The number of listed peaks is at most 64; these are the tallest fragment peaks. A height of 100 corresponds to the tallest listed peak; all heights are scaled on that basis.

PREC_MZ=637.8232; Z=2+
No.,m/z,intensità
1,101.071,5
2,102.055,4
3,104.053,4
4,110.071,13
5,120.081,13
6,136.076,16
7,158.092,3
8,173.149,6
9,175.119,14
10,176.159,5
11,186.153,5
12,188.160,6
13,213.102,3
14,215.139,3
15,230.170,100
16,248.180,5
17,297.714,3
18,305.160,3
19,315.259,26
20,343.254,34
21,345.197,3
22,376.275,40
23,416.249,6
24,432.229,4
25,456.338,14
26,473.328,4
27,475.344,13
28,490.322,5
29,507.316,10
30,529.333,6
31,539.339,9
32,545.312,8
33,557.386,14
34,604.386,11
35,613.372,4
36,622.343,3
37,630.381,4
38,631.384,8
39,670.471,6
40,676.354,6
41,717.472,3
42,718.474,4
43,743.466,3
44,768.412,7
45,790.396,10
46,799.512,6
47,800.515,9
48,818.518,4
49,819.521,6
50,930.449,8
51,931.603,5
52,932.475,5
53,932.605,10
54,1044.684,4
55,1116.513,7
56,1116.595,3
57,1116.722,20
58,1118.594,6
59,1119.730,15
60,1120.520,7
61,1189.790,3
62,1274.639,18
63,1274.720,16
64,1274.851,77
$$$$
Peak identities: 175.119 is y1; 930.449 is y7; 345.197 is b1; 432.229 is b2; 545.312 is b3; 676.354 is b4; 790.396 is b5; 158.092 is y1-17; 305.160 is y2-17; 1274.639 is p; 104.053 is imm(M); 120.081 is imm(F); 136.076 is imm(Y); 230.170 is whole tag
Top candidate: [TMT6plex]-DSIMNYFR
P(correct): 0.90
Monoisotopic mass: 1273.6328 Da
Matched intensity: 30%
Bonds covered: 6 of 7
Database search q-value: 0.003
Source protein: Peroxisomal carnitine O-octanoyltransferase (CROT, Q9UKG9)
Residues: 174-181
Taxon: Homo sapiens
Precursor neutral mass: 1273.632 Da
Order not shown by the fragments: Y6-F7

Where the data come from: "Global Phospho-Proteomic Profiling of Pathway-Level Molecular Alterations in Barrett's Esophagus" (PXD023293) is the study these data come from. The sample was obtained from Homo sapiens. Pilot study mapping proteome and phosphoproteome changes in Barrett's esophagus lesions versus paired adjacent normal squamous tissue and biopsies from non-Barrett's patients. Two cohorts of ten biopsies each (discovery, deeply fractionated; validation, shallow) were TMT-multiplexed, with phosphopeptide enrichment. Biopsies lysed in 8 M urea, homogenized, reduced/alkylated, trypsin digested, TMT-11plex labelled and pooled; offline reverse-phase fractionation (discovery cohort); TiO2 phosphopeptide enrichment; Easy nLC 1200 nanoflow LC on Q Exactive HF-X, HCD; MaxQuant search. The sample: material: esophageal biopsy; multiplexed: Barrett's esophagus, paired adjacent normal and non-Barrett's control biopsies. Proteins were digested with trypsin. Acquired on Q Exactive HF-X. Fragment m/z values are singly charged equivalents where a charge could be assigned, and as recorded otherwise.